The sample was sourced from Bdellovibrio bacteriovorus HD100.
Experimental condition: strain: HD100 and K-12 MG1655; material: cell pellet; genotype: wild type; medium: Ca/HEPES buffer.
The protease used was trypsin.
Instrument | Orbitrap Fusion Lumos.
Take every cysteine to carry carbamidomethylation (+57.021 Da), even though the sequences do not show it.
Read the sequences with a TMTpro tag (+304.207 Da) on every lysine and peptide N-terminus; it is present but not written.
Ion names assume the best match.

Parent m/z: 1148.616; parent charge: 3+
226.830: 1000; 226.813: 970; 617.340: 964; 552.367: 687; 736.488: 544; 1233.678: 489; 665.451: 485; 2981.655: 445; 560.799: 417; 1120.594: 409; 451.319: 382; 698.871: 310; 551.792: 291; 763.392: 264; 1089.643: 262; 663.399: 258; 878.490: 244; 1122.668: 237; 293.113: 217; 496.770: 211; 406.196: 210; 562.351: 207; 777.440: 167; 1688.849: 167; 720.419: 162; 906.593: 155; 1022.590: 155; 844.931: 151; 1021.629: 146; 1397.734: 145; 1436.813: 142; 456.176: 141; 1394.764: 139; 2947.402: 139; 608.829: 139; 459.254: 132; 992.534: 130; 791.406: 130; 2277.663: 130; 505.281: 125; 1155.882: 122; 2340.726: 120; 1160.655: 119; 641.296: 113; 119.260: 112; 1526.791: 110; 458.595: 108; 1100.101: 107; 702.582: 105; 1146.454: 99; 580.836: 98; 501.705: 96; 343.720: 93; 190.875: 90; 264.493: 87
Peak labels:
y1 +K	451.319
y2 +T	552.367
y3 +L	665.451
y4 +A	736.488
y6 +GL	906.593
y7 +D	1021.629
y8 +T	1122.668
y28^2	1526.791
b3 +SVA	562.351
b4 +T	663.399
b5 +G	720.419
b6 +G	777.440
b7 +T	878.490
b9 +GG	992.534
b10 +Q	1120.594
b11 +I	1233.678
b14 +YEY	1688.849
internal IYE	406.196
internal YEY	456.176
Candidate: SVATGGTGGQIYEYVVYGGSATDGLALTK
Reliability: 0.99
Modified residues: only the fixed ones
Chemical formula: C141[13C]14H245N33[15N]4O50
Calculated mass: 3442.8117 Da
Intensity explained: 39%
Source protein: Cytochrome c domain-containing protein (Bd2528, Q6MK82)
Location: 204-232
Residues whose order the peaks leave open: V2-A3, Y12-Y14, V15-A21, G24-L25